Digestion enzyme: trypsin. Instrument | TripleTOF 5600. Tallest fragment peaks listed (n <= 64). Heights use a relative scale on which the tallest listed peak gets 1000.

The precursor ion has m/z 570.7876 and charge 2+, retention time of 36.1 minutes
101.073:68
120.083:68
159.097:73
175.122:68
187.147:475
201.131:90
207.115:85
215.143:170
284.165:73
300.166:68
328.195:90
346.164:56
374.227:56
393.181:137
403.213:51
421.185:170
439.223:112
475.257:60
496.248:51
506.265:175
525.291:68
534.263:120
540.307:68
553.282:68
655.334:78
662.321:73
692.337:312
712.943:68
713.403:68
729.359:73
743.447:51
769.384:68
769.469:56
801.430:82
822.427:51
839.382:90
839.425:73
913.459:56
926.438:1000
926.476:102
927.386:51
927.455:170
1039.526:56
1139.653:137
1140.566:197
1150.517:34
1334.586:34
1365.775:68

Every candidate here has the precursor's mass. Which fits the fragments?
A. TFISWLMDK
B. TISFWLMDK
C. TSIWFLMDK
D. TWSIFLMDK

Option: B; peptide: TISFWLMDK. Matched b and y ions: 4 for A, 7 for B, 4 for C and 3 for D.

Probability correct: 0.99
Fragment matches: 120.083 Imm-F; 187.147 a2; 215.143 b2; 284.165 b3-H2O; 393.181 y3; 421.185 internal SFW; 506.265 y4; 692.337 y5; 839.425 y6; 926.438 y7; 1039.526 y8